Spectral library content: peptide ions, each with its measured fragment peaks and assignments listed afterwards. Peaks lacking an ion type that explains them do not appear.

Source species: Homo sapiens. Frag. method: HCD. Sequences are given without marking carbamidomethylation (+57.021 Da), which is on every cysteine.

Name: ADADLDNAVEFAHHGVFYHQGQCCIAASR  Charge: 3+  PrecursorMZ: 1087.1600
1022.452   100 (y9);
1150.517   75 (y10);
1014.451   54 (b10);
1387.602   53 (y24 2+);
1049.983   52 (y18 2+);
1330.604   52 (y23 2+ M+1);
373.136   49 (b4);
945.930   47 (y16 2+);
1237.558   46 (y21 2+);
1188.042   44 (y20 2+);
1753.795   44 (y15);
877.403   38 (y15 2+);
1123.517   36 (y19 2+);
1450.624   20 (y12);
1273.081   19 (y22 2+);
404.224   18 (y4);
1330.103   18 (y23 2+);
229.118   16 (internal-DL);
786.333   16 (b8);
1287.568   16 (y11);
258.108   14 (b3);
1081.483   13 (precursor-NH3 3+);
230.113   12 (a3);
285.157   11 (internal-NAV);
644.294   11 (y11 2+);
302.098   11 (internal-DAD)
Conf.: 0.99

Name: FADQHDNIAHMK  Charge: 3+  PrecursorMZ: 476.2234
120.081   100 (imm(F));
110.072   46 (imm(H));
129.103   25 (y1-H2O);
191.118   12 (a2);
147.113   11 (y1);
130.087   9 (y1-NH3);
278.154   8 (y2);
104.053   6 (imm(M));
486.250   5 (y4);
640.297   5 (y11 2+);
483.235   5 (y8 2+);
415.213   5 (y3);
101.072   4 (imm(Q));
538.757   4 (y9-NH3 2+);
219.113   3 (b2);
209.105   3 (internal-AH);
269.106   3 (internal-HM);
538.257   3 (y9-H2O 2+);
713.381   3 (y6);
965.464   3 (y8);
604.778   2 (y10 2+);
253.093   2 (internal-HD);
340.145   2 (internal-AHM);
187.071   2 (internal-AD);
159.077   2 (internal-AD-CO);
244.094   2 (internal-DQ);
260.143   2 (y2-H2O)
Conf.: 0.99

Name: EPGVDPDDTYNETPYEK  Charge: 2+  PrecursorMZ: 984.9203
1471.616   100 (y12);
536.272   95 (y4);
1586.635   47 (y13);
480.210   35 (b5-H2O);
365.182   34 (b4-H2O);
272.124   33 (internal-GVD);
209.090   24 (b2-H2O);
637.311   24 (y5);
1144.499   23 (y9);
1043.459   22 (y8);
736.303   21 (y12 2+);
276.154   18 (y2);
1259.513   18 (y10);
1374.566   16 (y11);
880.393   15 (y7);
328.111   8 (internal-DPD);
390.162   8 (internal-PYE);
284.121   8 (b3);
1454.569   8 (y12-NH3);
157.096   7 (internal-GV);
498.213   7 (b5);
429.158   7 (internal-PDDT);
199.107   6 (a2);
766.367   6 (y6);
147.113   5 (y1)
Conf.: 0.99

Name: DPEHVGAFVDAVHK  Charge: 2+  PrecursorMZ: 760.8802
943.505   100 (y9);
110.072   78 (imm(H));
284.173   66 (y2);
703.368   53 (y13 2+);
578.258   49 (b5);
590.318   46 (y11 2+);
479.188   46 (b4);
1042.568   45 (y10);
266.162   35 (y2-H2O);
120.082   30 (imm(F));
364.163   28 (internal-PEH);
129.103   27 (y1-H2O);
451.196   25 (a4);
454.277   24 (y4);
1237.596   24 (b12);
550.264   23 (a5);
267.109   23 (internal-EH);
147.113   21 (y1);
237.135   20 (internal-HV);
952.459   19 (b9);
751.880   18 (precursor-H2O 2+);
1138.514   17 (b11);
463.231   16 (internal-PEHV);
752.369   15 (precursor-NH3 2+);
1067.485   15 (b10);
185.092   15 (a2);
213.087   13 (b2);
130.087   13 (y1-NH3);
694.361   12 (y13-H2O 2+);
706.321   11 (b7)
Conf.: 0.99

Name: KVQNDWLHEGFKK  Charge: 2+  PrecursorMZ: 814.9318
129.103   100 (y1-H2O);
806.423   67 (precursor-NH3 2+);
741.880   66 (b12 2+);
750.889   54 (y12 2+);
692.842   43 (y11-NH3 2+);
805.927   41 (precursor-H2O 2+);
479.298   41 (y4);
1044.557   39 (y8);
745.403   37 (y6);
1401.696   35 (y11);
275.209   32 (y2);
1150.571   32 (b9);
608.342   30 (y5);
585.301   29 (b5);
1273.631   29 (y10);
858.486   25 (y7);
701.853   25 (y11 2+ M+1);
1021.529   22 (b8);
701.358   22 (y11 2+);
1354.655   21 (b11);
884.463   20 (b7);
1159.592   19 (y9);
1384.679   17 (y11-NH3);
1501.754   16 (y12 M+1);
678.332   11 (b11 2+ M+1);
604.295   10 (b10 2+);
1500.750   10 (y12);
727.400   9 (y6-H2O);
677.832   8 (b11 2+);
228.171   8 (b2);
147.113   8 (y1)
Conf.: 0.99